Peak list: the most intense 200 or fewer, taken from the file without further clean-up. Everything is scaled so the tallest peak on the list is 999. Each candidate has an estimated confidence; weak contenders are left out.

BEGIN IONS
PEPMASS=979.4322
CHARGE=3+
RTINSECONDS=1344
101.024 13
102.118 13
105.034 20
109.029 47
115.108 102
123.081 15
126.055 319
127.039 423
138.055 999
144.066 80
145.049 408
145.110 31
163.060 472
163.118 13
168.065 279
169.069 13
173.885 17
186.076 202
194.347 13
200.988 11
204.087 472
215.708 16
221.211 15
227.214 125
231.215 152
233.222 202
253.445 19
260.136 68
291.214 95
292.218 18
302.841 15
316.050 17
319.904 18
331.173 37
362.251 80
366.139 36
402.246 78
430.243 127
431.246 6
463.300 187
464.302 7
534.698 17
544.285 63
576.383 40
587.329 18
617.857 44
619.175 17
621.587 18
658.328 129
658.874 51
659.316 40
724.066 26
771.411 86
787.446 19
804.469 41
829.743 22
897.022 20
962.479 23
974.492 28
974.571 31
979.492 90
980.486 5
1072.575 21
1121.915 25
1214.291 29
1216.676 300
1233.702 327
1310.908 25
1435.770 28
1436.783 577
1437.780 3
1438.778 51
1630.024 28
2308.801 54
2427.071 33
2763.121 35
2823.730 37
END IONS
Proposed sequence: [iTRAQ4plex]-DAVNN[Glycan:HexNAc2Hex8]ITAK[iTRAQ4plex] (90%)
Formula: C111[13C]6H198N16[15N]2O67 | Calculated monoisotopic mass: 2935.2782 Da | Precursor mass error: -1.2 ppm | Precursor neutral mass: 2935.275 Da | Residues whose order the peaks leave open: none
Fragment assignments: 291.21: y1+ | 362.25: y2+ | 463.30: y3+ | 576.38: y4+ | 804.47: y6+ | 974.57: y8+ | 260.14: b1+ | 331.17: b2+ | 430.24: b3+ | 544.29: b4+ | 658.33: b5+ | 771.41: b6+ | 787.45: y6-NH3+ | 402.25: a3+ | 138.06: HexNAc fragment oxonium | 144.07: HexNAc fragment oxonium | 168.07: HexNAc-2H2O oxonium | 186.08: HexNAc-H2O oxonium | 204.09: HexNAc oxonium | 366.14: HexHexNAc oxonium | 1233.70: Y0+ | 1436.78: Y1+ | 145.11: whole tag | 115.11: reporter ion | 169.07: HexNAc-2H2O oxonium M+1 | 292.22: y1+ M+1 | 431.25: b3+ M+1 | 464.30: y3+ M+1 | 1437.78: Y1+ M+1

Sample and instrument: The sample was obtained from Mus musculus. The sample: strain: 129S1 background; material: striatal synaptosomes; itraq channels: wild type and Igf2 enhancer knockout striatum pools. Proteolysis: trypsin. Recorded on Q Exactive.